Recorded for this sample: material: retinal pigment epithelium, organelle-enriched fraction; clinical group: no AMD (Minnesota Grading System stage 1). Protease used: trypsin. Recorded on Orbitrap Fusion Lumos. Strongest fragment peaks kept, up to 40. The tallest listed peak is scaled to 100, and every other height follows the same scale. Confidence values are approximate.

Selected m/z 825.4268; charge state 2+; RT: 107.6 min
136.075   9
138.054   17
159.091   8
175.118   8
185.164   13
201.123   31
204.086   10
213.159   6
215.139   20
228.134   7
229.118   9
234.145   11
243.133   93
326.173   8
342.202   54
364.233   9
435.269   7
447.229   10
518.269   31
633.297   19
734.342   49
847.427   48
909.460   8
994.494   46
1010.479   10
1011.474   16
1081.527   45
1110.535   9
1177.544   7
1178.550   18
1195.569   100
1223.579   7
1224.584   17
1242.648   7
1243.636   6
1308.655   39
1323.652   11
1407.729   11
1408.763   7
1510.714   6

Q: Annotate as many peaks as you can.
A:
| m/z | ion |
|---|---|
| 175.118 | y1 |
| 447.229 | y4 |
| 518.269 | y5 |
| 633.297 | y6 |
| 734.342 | y7 |
| 847.427 | y8 |
| 994.494 | y9 |
| 1081.527 | y10 |
| 1195.569 | y11 |
| 1308.655 | y12 |
| 1407.729 | y13 |
| 243.133 | b2 |
| 342.202 | b3 |
| 1178.550 | y11-NH3 |
| 215.139 | a2 |
| 185.164 | internal VI-CO |
| 201.123 | internal EV-CO |
| 213.159 | internal VI |
| 228.134 | internal IN |
| 229.118 | internal EV |

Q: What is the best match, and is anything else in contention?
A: LEVINSFLTDASQGR
Assignment confidence: 0.99

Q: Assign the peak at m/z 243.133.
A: It is b2 at m/z 243.133: the first 2 residues (LE), charge 1+.

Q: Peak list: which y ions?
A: y1, y4, y5, y6, y7, y8, y9, y10, y11, y12 and y13.

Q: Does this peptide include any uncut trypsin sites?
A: No missed cleavages.

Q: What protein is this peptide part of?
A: Protein LRATD2 (LRATD2, Q96KN1), residues 148 to 162.